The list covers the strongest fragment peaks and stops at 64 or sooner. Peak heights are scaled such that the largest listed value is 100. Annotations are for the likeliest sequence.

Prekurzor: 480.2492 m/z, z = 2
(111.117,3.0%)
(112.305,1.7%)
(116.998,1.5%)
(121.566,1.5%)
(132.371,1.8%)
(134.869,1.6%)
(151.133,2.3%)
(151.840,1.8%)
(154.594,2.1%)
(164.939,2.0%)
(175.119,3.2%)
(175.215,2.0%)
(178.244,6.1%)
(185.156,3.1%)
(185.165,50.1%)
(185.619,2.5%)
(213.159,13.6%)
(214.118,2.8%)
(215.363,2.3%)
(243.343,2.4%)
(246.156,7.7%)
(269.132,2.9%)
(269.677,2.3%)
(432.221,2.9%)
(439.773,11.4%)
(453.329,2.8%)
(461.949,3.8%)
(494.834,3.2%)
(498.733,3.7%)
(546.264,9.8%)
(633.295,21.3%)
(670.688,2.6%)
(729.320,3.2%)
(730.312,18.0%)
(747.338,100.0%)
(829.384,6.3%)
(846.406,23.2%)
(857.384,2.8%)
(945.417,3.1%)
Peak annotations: 175.119 y_1, 246.156 y_2, 432.221 y_4, 546.264 y_5, 633.295 y_6, 747.338 y_7, 846.406 y_8, 213.159 b_2, 729.320 y_7-18, 730.312 y_7-17, 829.384 y_8-17, 185.165 a_2, 214.118 int. VN
Match: IVNSNGEAR (0.99)
Molecular formula: C38H66N14O15
Monoisotopic mass: 958.4832 Da
Precursor mass error: +0.7 ppm

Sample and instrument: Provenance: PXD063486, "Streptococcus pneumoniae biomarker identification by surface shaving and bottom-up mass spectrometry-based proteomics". Organism: Streptococcus pneumoniae. Experimental condition: strain: CCUG 17113; material: intact cells (surface-shaved peptides); medium: Columbia agar with 5% horse blood; time: 18 h (stationary phase); extract: trypsin surface shaving; method: Orbitrap Fusion Lumos, DDA. Enzymatic digestion was performed using trypsin.